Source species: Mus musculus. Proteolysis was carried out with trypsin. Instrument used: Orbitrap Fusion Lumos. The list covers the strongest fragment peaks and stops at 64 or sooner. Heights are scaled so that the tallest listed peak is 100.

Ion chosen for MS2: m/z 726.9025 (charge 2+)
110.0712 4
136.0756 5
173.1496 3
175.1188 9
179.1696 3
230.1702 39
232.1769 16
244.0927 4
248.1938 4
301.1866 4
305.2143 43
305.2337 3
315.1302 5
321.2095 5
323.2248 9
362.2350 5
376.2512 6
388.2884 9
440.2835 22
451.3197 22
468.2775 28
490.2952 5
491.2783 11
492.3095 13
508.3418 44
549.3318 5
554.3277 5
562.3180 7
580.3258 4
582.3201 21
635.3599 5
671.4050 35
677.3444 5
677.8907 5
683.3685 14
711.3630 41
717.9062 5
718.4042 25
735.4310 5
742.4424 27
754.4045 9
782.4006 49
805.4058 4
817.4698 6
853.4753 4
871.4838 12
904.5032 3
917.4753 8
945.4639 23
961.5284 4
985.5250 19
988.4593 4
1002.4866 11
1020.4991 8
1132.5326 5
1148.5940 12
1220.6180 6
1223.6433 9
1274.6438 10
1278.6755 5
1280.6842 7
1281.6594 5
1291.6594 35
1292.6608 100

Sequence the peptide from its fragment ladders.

The neutral mass is 1451.790 Da for the 2+ precursor at m/z 726.9025.

Here is the y series, read from the C-terminus and starting from water plus a proton (19.018):
y1 451.3197: +432.3019 = K(+304.21)
y2 508.3418: +57.0221 = G
y3 671.4050: +163.0632 = Y
y4 742.4424: +71.0374 = A
y5 871.4838: +129.0414 = E
y6 985.5250: +114.0412 = N
Subtract the last y ion from the whole peptide (MH+): 467.27 = Y with the terminal +304.21

b ladder as read from the N-terminus, with a proton (1.007) as the base:
b1 468.2775: +467.2702 = Y with the terminal +304.21
b2 582.3201: +114.0426 = N
b3 711.3630: +129.0429 = E
b4 782.4006: +71.0376 = A
b5 945.4639: +163.0633 = Y
b6 1002.4866: +57.0227 = G
What remains between the final b ion and the whole peptide (MH+, less water)? 432.30 = K(+304.21)

Result: (+304.21)-YNEAYGK(+304.21), 1451.791 Da (calculated).

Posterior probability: 0.99
Fragment assignments:
- 136.08: immonium Y
- 244.09: int(NE)
- 305.21: tag ion
- 315.13: int(NEA)
- 440.28: a1
- 451.32: y1
- 468.28: b1
- 508.34: y2
- 554.33: a2
- 582.32: b2
- 671.41: y3
- 683.37: a3
- 711.36: b3
- 742.44: y4
- 754.40: a4
- 782.40: b4
- 853.48: y5-H2O
- 871.48: y5
- 945.46: b5
- 985.53: y6
- 1002.49: b6